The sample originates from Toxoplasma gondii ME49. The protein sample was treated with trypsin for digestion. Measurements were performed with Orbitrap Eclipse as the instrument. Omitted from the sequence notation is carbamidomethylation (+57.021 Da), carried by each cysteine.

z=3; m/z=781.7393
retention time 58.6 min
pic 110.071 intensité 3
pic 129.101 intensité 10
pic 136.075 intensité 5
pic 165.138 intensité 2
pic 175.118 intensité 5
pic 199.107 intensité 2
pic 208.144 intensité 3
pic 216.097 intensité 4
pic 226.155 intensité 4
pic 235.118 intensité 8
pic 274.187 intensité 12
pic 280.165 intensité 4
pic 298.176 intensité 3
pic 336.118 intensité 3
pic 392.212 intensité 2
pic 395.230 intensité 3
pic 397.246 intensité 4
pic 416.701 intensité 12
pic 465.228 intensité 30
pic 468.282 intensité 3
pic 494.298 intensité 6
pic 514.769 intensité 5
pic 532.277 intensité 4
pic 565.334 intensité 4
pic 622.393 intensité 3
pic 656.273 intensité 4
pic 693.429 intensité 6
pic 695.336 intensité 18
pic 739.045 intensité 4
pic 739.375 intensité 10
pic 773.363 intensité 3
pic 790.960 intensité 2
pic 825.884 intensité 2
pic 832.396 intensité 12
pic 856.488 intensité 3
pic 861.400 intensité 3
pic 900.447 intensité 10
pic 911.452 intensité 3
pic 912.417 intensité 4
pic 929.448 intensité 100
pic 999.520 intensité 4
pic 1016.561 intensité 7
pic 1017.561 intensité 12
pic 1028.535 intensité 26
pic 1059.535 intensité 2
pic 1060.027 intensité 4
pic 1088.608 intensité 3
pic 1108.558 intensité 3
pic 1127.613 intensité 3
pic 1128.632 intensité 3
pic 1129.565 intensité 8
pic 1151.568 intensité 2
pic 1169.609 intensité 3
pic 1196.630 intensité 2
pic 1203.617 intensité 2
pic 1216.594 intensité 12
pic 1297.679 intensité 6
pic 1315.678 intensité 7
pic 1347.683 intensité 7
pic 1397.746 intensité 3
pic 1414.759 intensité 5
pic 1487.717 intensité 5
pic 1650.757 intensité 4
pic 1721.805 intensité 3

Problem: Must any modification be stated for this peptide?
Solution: None to report.

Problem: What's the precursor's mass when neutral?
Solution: Mass (neutral) 2342.196 Da, computed as (m/z − 1.00728) × 3.

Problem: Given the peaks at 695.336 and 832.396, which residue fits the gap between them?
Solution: The spacing comes out at 137.060. That corresponds to histidine (H), residue mass 137.059.

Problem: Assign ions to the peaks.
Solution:
| m/z | ion |
|---|---|
| 929.45 | y7 |
| 465.23 | y7^2+ |
| 1028.54 | b10 |
| 695.34 | y5 |
| 1216.59 | y10 |
| 832.40 | y6 |
| 416.70 | y6^2+ |
| 274.19 | y2 |
| 235.12 | internal PH |
| 1129.57 | y9 |
| 1315.68 | b13 |
| 693.43 | b7 |
| 1297.68 | b13-H2O |
| 494.30 | internal PPTVV |
| 1414.76 | b14 |
| 1487.72 | y13 |
| 136.08 | Imm-Y |
| 514.77 | b10^2+ |
| 175.12 | y1 |
| 565.33 | internal PPTVVA |
| 226.16 | b2 |
| 532.28 | y4 |
| 1650.76 | y14 |
| 912.42 | y7-NH3 |
| 280.17 | internal PTV-H2O |
| 1060.03 | y19^2+ 13C |
| 397.25 | internal PTVV |
| 856.49 | b8 |
| 861.40 | y15^2+ |
| 298.18 | internal PTV |
| 395.23 | internal PPTV |
| 1127.61 | b11 |
| 1721.81 | y15 |
| 336.12 | internal YGD |
| 622.39 | b6 |
| 110.07 | Imm-H |
| 468.28 | internal PTVVA |
| 208.14 | b2-H2O |
| 911.45 | y7-H2O |
| 1397.75 | b14-NH3 |
| 1059.54 | y19^2+ |
| 825.88 | y14^2+ |
| 1196.63 | b12-H2O |
| 199.11 | internal PT |

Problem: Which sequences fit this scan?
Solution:
1) KPPTVVAYGDVSTVPHYEEVR (99%)

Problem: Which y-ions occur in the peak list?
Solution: y1, y2, y4, y5, y6, y7, y9, y10, y13, y14, y15 and y19.